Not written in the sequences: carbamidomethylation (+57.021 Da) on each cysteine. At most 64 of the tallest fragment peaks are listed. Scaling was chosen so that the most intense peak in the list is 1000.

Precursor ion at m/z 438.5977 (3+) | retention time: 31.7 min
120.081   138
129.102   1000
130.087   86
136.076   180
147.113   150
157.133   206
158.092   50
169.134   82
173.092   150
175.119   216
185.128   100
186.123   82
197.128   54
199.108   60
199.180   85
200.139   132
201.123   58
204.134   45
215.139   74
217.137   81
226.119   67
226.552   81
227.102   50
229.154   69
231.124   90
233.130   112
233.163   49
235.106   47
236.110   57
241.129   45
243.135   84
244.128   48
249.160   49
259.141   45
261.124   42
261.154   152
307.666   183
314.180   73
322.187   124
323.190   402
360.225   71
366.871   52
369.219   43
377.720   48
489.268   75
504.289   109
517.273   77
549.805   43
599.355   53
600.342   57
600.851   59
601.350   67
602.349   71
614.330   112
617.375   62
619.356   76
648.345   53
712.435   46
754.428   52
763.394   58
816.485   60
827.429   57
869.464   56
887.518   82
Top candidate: LAGGKATLIEVNK - 99%
PTMs: none
Error: -0.1 ppm
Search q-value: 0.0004
Ions assigned:
m/z 129.102: y1-H2O
m/z 130.087: y1-NH3
m/z 147.113: y1
m/z 157.133: a2
m/z 185.128: b2
m/z 244.128: y2-NH3
m/z 261.154: y2
m/z 360.225: y3
m/z 489.268: y4
m/z 599.355: b7
m/z 600.851: y12++
m/z 601.350: y12++ isotope
m/z 602.349: y5
m/z 712.435: b8
m/z 816.485: y7
m/z 887.518: y8

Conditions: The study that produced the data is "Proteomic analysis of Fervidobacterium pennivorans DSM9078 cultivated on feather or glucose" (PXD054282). organism=Fervidobacterium pennivorans DSM 9078. Conditions of this sample: strain: DSM 9078; genome: CP003260. Proteins were cut into peptides with trypsin. Analysis was carried out on Orbitrap Exploris 480.